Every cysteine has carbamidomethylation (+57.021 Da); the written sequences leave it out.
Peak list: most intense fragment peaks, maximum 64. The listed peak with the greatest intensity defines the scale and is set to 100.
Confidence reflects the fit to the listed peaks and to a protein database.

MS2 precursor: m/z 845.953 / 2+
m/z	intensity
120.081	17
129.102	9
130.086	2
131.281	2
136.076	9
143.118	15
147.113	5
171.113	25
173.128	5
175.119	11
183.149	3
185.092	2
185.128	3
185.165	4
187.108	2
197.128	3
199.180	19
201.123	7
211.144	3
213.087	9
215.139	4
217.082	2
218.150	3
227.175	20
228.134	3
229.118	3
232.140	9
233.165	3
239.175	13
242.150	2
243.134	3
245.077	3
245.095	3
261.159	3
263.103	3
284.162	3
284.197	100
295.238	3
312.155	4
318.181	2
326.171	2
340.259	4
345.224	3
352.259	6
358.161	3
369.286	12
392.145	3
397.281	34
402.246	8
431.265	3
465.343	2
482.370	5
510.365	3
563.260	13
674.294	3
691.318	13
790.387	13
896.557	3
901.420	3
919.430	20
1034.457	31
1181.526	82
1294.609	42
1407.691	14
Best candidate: GILLIFDEVQ[+0.9840]CGLGR
Probability: 0.80
Peak labels: b3 (284.197); y10 (1181.526); y11 (1294.609); b4 (397.281); y9 (1034.457); b2 (171.113); y8 (919.430); IL internal (227.175); IL-CO internal (199.180); imm(F) (120.081); a2 (143.118); y12 (1407.691); y6 (691.318); y7 (790.387); a4 (369.286); y1 (175.119); y2 (232.140); y4 (402.246); EV-CO internal (201.123); a5 (482.370); ILL internal (340.259); y6-NH3 (674.294); b5 (510.365); FDE internal (392.145); IF-CO internal (233.165); GLG internal (228.134); y8-H2O (901.420); EV internal (229.118); DE internal (245.077); IF internal (261.159); EVQ[+0.9840] internal (358.161); y3 (345.224); FD internal (263.103); DE-CO internal (217.082)

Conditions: Recorded for this sample: organism: SEM1b microbial consortium (Ruminiclostridium thermocellum, Coprothermobacter proteolyticus, Methanothermobacter thermautotrophicus and others); material: cells from culture; medium: spruce cellulose medium; time: 23 h. The enzyme used for digestion was trypsin. Instrument: Q Exactive; fragmentation: HCD.